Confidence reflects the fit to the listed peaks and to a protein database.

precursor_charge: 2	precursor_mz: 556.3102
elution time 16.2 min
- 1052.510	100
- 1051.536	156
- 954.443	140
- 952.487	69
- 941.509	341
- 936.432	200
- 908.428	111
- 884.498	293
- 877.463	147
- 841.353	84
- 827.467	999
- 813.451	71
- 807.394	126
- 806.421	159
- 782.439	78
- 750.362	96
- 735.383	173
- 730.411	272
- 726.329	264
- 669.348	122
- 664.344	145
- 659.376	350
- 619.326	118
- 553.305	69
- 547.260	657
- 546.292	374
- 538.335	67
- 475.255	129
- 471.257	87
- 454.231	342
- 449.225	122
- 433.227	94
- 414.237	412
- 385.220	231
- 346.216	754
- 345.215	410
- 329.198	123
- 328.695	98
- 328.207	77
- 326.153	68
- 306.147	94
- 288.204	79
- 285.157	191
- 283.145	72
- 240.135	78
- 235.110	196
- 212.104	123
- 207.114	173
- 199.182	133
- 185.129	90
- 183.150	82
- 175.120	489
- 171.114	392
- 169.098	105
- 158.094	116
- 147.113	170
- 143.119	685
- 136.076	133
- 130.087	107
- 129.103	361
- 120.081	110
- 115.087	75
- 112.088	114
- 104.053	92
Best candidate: AVNPALAEAGAK
How sure: 0.99
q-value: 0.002 | Source protein: Lauroyl acyltransferase (C3Y92_18880, A0A4P6HSS1) | Protein positions: 60-71 | Precursor neutral mass: 1110.606 Da
Matched peaks: 129.103 -> y1-H2O, 130.087 -> y1-NH3, 143.119 -> a2, 147.113 -> y1, 171.114 -> b2, 285.157 -> b3, 414.237 -> y9++, 471.257 -> y10++, 475.255 -> y5, 546.292 -> y6, 553.305 -> internal PALAEA, 659.376 -> y7, 730.411 -> y8, 827.467 -> y9, 941.509 -> y10
Likely co-fragmented peptide: RLDAYMGER (2+, m/z 555.77): 175.120 -> y1, 385.220 -> b3, 619.326 -> b5, 726.329 -> y6, 750.362 -> b6, 841.353 -> y7, 936.432 -> b8, 954.443 -> y8

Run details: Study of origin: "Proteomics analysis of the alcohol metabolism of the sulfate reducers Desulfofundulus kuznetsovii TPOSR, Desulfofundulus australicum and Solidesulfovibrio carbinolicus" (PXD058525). Protein cleavage by trypsin. The fragmentation method was HCD, and the measurements were made on Orbitrap Exploris 480.